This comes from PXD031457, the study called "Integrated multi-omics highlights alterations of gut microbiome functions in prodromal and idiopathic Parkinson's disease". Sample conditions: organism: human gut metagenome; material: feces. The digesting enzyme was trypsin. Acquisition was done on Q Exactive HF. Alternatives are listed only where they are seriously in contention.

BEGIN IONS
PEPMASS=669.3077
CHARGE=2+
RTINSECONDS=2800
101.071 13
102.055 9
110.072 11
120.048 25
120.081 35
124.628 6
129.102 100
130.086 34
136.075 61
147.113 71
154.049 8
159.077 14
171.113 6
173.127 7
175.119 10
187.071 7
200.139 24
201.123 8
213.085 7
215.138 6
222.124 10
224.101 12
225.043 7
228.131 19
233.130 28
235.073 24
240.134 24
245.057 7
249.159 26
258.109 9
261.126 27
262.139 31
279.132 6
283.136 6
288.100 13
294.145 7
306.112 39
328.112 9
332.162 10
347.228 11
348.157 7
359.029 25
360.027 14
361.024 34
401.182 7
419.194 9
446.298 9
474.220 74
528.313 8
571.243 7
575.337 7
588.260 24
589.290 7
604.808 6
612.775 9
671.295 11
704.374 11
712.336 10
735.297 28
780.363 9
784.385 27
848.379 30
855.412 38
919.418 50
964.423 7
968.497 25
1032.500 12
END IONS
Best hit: ASM[Oxidation]LAIM[Oxidation]NPDDK
Assignment confidence: 99%
Also possible: none
Calculated mass: 1336.6003 Da
Error: +0.4 ppm
Cleavages seen: 9 of 11
Precursor neutral mass: 1336.601 Da
Marked peaks: [(129.102, "y1-H2O"), (130.086, "y1-NH3"), (147.113, "y1"), (159.077, "b2"), (262.139, "y2"), (288.100, "b3-H2O"), (306.112, "b3"), (328.112, "internal PDD"), (332.162, "internal M[Oxidation]LA"), (348.157, "internal SM[Oxidation]L"), (401.182, "b4-H2O"), (419.194, "b4"), (474.220, "y4"), (571.243, "y5-NH3"), (588.260, "y5"), (671.295, "y6-CH4SO"), (735.297, "y6"), (784.385, "y7-CH4SO"), (848.379, "y7"), (855.412, "y8-CH4SO"), (919.418, "y8"), (968.497, "y9-CH4SO"), (1032.500, "y9")]